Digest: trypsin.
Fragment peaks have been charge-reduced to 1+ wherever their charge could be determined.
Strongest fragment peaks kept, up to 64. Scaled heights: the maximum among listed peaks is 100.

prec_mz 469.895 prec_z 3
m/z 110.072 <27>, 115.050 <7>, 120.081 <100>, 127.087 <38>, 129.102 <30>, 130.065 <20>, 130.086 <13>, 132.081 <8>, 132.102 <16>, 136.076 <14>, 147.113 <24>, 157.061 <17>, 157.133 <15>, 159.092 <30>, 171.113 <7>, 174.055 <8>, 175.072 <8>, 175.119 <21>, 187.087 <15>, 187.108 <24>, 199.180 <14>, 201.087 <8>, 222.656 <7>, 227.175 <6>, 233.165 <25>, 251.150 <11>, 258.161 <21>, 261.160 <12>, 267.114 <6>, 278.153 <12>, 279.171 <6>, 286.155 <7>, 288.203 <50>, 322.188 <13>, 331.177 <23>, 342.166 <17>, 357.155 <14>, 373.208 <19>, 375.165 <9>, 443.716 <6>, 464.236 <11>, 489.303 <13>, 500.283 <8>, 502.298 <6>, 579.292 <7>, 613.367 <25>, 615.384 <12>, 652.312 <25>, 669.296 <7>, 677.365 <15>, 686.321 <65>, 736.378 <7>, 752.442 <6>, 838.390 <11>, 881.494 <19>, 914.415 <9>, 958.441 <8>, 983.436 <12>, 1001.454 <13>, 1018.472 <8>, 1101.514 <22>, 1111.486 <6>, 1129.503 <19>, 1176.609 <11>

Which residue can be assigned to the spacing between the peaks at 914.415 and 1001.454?
For a gap of 87.039, the match is serine (S), with residue mass 87.032.

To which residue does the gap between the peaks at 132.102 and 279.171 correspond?
The step is 147.069; phenylalanine (F) has residue mass 147.068 and matches it.

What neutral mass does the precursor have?
By the relation M = (m/z − 1.00728) × 3, M is 1406.663 Da.

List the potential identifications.
RREEDPMSQFL
Chance of being right: 0.99

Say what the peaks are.
132.10,y1
279.17,y2
286.16,b4++
686.32,b5
914.42,b7
1001.45,b8
1129.50,b9
261.16,y2-H2O
669.30,b5-NH3
983.44,b8-H2O
1111.49,b9-H2O
1101.51,a9
120.08,F immonium

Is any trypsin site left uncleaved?
Yes; the enzyme missed 2, after R1 and R2.

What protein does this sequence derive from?
Pre-mRNA-splicing factor SLU7 (LOC118276427, A0A2H1WRM1, Spodoptera frugiperda), residues 570 to 580; it is shared, with other genes numbering 1.

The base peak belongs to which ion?
Assignment for m/z 120.081: F immonium, i.e. the immonium ion of phenylalanine.

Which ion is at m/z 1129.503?
Identity of m/z 1129.503: b9 - the first 9 residues (RREEDPMSQ), charge 1+.